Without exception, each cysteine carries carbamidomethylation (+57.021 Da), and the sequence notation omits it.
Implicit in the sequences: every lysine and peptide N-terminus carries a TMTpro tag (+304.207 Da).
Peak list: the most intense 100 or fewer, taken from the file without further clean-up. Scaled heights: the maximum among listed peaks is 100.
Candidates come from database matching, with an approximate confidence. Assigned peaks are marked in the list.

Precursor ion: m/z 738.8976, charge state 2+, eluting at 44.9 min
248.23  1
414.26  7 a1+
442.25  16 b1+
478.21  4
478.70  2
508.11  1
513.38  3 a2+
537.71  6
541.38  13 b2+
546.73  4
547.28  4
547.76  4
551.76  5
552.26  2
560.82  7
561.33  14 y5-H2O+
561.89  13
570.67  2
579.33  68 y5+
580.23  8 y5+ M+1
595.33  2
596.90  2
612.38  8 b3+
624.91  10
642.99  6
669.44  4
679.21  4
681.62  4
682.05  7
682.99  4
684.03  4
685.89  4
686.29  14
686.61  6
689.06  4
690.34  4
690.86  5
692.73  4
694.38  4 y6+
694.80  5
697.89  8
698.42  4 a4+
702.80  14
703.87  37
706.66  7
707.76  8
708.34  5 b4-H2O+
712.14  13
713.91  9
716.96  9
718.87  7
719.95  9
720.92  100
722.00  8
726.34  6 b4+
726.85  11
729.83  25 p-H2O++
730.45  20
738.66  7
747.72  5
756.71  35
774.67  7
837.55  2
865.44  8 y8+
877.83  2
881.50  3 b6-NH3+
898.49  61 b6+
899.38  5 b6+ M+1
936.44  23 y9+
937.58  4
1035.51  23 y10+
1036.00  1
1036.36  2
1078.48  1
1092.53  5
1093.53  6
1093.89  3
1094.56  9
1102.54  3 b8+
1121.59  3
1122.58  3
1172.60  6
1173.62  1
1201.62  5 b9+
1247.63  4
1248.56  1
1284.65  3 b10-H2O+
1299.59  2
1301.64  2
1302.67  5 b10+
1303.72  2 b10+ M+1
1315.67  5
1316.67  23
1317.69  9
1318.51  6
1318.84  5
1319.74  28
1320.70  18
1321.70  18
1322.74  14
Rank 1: HVANGDGFVTR
Match confidence: 0.99
Alternative assignments: n/a
PTMs: only the fixed ones
Elemental formula: C58[13C]7H102N18[15N]2O19
Explained intensity: 33%
Bonds covered: 9 of 10
Precursor neutral mass: 1475.781 Da
Residues whose order the peaks leave open: G7-F8

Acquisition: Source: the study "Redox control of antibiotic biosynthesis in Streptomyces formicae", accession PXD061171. The biological material was derived from Streptomyces formicae. Experimental condition: material: whole-cell biomass; medium: SFM agar; time: 5 days growth. Protease: trypsin. Instrument: Orbitrap Eclipse (fragmentation by CID). Fragment tolerance: 0.5 m/z.